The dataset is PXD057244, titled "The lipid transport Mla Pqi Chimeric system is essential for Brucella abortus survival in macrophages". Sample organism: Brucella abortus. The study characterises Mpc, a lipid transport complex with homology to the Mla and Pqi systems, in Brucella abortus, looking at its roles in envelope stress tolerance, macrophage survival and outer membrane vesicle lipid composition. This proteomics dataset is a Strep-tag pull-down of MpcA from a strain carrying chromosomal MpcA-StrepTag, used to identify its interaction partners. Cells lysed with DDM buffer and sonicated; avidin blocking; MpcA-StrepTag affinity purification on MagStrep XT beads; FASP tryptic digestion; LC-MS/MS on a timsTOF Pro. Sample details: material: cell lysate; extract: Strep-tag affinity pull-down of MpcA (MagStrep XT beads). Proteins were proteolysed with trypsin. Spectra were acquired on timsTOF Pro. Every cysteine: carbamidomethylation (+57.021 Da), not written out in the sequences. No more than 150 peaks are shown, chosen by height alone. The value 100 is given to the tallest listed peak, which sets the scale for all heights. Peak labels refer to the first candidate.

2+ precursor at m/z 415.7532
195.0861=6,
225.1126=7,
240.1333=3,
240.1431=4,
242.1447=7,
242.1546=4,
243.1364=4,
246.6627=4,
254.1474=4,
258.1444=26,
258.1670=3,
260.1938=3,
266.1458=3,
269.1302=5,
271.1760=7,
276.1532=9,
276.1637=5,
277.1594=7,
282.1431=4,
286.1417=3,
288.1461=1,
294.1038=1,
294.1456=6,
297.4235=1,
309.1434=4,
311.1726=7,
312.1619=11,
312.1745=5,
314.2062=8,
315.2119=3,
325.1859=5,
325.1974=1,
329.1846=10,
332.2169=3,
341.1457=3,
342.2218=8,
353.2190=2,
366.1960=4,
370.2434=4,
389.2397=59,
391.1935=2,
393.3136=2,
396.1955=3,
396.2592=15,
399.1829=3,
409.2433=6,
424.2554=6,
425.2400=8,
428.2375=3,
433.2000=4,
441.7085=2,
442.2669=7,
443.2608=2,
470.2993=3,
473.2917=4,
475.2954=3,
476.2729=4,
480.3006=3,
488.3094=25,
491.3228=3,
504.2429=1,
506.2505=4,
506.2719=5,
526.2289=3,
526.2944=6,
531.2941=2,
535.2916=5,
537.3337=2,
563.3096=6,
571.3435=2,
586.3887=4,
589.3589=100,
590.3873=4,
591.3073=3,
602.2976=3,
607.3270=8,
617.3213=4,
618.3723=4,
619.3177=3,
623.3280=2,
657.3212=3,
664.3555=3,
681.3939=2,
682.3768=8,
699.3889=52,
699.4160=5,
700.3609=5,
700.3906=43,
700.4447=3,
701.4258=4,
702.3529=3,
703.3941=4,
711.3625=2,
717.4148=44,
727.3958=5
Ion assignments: 276.1532 [y2 +EK]; 389.2397 [y3 +I]; 488.3094 [y4 +V]; 589.3589 [y5 +T]; 717.4148 [y6 +Q]; 442.2669 [b4]; 258.1444 [y2-H2O]; 470.2993 [y4-H2O]; 571.3435 [y5-H2O]; 325.1859 [b3-H2O]; 424.2554 [b4-H2O]; 425.2400 [b4-NH3]; 243.1364 [internal-IE]; 311.1726 [internal-QTV-H2O]; 314.2062 [internal-TVI]; 329.1846 [internal-QTV]; 315.2119 [internal-TVI isotope]
Shortlist:
1. LQTVIEK (99%)
Formula: C37H67N9O12
Matched intensity: 45%
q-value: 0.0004
Source protein: ATP-dependent protease ATPase subunit HslU (hslU, Q57AH9)
Protein positions: 386-392
Species: Brucella abortus